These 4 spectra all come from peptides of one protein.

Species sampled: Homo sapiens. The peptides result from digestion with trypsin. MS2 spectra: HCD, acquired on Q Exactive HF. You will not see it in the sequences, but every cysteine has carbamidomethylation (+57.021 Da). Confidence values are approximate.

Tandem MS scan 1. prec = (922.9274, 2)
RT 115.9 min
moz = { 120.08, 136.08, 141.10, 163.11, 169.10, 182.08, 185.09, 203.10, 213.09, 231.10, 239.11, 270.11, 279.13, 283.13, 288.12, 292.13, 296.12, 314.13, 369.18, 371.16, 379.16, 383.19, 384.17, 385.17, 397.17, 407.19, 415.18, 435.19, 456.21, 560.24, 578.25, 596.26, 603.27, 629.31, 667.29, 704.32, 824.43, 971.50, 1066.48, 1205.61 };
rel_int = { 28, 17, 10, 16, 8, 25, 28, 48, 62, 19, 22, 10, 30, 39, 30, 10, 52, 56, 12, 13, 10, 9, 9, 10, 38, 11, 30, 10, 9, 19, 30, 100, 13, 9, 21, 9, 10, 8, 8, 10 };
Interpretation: TEGFSVTLDDLAPDTTY
P(correct): 99%
Peak labels: imm. F at 120.08; imm. Y at 136.08; AP-CO internal at 141.10; AP internal at 169.10; y1 at 182.08; a2 at 203.10; b2-H2O at 213.09; b2 at 231.10; b3-H2O at 270.11; y2 at 283.13; b3 at 288.12; GFS internal at 292.13; PDT-H2O internal at 296.12; PDT internal at 314.13; y3 at 384.17; APDT internal at 385.17; a4 at 407.19; DDLA internal at 415.18; b4 at 435.19; y5-H2O at 578.25; y5 at 596.26; b6-H2O at 603.27; y6 at 667.29; b7-H2O at 704.32

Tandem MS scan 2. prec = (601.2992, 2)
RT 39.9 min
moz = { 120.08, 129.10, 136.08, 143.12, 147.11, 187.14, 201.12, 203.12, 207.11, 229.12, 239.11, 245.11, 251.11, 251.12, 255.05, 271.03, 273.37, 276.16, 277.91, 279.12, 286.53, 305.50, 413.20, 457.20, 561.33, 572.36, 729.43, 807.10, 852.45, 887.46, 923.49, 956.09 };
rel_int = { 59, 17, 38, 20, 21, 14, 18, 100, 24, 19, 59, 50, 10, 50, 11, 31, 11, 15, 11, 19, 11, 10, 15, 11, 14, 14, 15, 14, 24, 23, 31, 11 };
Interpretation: FMAAGYTAIEK
P(correct): 99%
Peak labels: imm. F at 120.08; y1-H2O at 129.10; imm. Y at 136.08; y1 at 147.11; a2 at 251.12; y2 at 276.16; b2 at 279.12; y5 at 561.33; y8 at 852.45; y9 at 923.49

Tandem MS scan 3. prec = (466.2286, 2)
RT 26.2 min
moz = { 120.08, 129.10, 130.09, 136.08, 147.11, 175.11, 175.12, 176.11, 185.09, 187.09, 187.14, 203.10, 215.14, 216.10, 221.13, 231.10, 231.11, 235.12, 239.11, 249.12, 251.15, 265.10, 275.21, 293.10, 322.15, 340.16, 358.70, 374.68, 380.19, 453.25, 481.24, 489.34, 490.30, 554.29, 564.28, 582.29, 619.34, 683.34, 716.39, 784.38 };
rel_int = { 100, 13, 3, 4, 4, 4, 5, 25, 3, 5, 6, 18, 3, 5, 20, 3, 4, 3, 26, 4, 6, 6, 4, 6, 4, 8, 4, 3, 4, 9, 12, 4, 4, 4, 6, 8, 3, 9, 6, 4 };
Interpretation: FTTEIHPS
P(correct): 99%
Peak labels: imm. F at 120.08; y2-H2O at 185.09; y2 at 203.10; a2 at 221.13; TE internal at 231.10; b2-H2O at 231.11; HP internal at 235.12; b2 at 249.12; IH internal at 251.15; y3-H2O at 322.15; y3 at 340.16; EIH internal at 380.19; y4 at 453.25; TEIH internal at 481.24; y5-H2O at 564.28; y5 at 582.29; y6 at 683.34; y7 at 784.38

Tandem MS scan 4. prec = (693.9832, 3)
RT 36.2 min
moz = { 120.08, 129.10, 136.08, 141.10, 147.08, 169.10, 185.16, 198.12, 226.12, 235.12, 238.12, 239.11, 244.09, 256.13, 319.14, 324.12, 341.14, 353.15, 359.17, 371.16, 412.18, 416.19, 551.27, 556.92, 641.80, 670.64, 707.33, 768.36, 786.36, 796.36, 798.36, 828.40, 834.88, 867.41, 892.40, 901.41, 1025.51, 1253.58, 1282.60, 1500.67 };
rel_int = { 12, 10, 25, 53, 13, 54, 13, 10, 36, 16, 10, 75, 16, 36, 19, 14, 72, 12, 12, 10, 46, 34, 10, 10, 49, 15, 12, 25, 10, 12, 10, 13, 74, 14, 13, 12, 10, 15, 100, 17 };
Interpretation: APQDPASMPCTRPPSAPHY
P(correct): 99%
Peak labels: imm. Y at 136.08; a2 at 141.10; b2 at 169.10; PQ-CO internal at 198.12; PQ internal at 226.12; PH internal at 235.12; PAS-H2O internal at 238.12; QD internal at 244.09; PAS internal at 256.13; y2 at 319.14; PQD internal at 341.14; DPAS internal at 371.16; b4 at 412.18; y3 at 416.19; y11++ at 641.80; y12++ at 707.33; y7 at 768.36; y14++ at 786.36; y15++ at 834.88; y16++ at 892.40; y9 at 1025.51; y11 at 1282.60; y13 at 1500.67

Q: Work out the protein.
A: Ephrin type-A receptor 2 (EPHA2, P29317).

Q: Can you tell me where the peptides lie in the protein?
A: APQDPASMPCTRPPSAPHY (316-334), TEGFSVTLDDLAPDTTY (487-503), FTTEIHPS (604-611), FMAAGYTAIEK (925-935).

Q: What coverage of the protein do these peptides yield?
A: 55/976 residues (6%).